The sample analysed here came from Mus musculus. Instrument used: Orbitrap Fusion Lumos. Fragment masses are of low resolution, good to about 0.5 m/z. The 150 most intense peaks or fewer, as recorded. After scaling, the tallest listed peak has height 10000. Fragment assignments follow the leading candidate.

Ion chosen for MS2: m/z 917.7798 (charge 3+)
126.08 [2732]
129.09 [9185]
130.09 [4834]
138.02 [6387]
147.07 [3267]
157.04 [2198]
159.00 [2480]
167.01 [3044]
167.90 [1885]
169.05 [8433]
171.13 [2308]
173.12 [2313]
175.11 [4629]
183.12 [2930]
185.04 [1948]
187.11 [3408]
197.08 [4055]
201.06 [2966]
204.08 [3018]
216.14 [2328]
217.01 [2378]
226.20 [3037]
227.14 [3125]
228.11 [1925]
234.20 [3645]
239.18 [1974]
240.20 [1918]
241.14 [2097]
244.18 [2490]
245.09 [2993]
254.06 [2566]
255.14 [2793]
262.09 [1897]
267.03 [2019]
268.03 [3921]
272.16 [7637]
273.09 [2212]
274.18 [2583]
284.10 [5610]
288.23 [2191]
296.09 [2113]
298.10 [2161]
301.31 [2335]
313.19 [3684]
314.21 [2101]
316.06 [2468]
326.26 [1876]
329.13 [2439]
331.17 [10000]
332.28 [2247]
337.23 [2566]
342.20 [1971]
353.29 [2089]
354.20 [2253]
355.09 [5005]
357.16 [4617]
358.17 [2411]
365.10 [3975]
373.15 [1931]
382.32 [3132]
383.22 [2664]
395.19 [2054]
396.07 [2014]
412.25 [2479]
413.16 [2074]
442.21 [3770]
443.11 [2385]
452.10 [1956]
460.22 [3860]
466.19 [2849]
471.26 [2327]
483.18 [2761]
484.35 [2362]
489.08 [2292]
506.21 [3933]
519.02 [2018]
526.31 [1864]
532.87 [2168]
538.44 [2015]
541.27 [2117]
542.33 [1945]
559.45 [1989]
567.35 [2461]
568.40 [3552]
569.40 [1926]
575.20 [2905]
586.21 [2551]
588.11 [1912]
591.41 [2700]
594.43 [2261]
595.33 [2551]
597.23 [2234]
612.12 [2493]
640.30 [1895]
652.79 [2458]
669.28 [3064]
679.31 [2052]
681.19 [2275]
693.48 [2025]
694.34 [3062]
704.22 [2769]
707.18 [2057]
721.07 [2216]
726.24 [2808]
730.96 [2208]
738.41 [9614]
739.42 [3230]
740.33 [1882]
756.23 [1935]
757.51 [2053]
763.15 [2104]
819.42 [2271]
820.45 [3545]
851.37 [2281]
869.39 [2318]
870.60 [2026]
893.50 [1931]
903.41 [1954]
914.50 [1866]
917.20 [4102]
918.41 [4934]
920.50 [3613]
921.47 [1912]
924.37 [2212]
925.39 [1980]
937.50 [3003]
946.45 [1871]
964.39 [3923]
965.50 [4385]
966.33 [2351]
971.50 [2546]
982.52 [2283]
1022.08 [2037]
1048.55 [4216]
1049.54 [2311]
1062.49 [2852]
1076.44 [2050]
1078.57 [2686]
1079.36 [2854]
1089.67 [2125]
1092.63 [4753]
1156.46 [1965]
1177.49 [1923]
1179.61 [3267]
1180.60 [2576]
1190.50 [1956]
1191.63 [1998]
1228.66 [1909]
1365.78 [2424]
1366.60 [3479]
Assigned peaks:
147.07	y1 +K
234.20	y2 +S
331.17	y3 +P
460.22	y4 +E
575.20	y5 +D
704.22	y6 +E
851.37	y7 +F
965.50	y8 +N
1078.57	y9 +I
1179.61	y10 +T
1092.63	y19^2
201.06	b2 +VT
357.16	b3 +R
568.40	b5 +PN
669.28	b6 +T
1062.49	b9 +S[+79.9663]PE
1190.50	b10 +K
694.34	b12^2 +PV
129.09	y1-18
216.14	y2-18
183.12	b2-18
964.39	b9-98
595.33	b11-98^2
173.12	a2
966.33	y8 isotope
1180.60	y10 isotope
Top hit: VTRPNTS[+79.9663]PEKPVSVTINFEDEPSK
Certainty: 90%
Close rivals: VTRPNT[+79.9663]SPEKPVSVTINFEDEPSK, 5%
These differ only in where the modification sits.
Molecular formula: C116H188N31O44P
Calculated monoisotopic mass: 2750.3164 Da
Mass error: +0.4 ppm
Matched intensity: 22%
Protein: Sodium bicarbonate cotransporter 3 (Slc4a7, Q8BTY2)
Species: Mus musculus
Measured neutral mass: 2750.318 Da
Order not fixed by the main ion series: V1-T2, P4-N5, S7-E9, P11-V12, S13-V14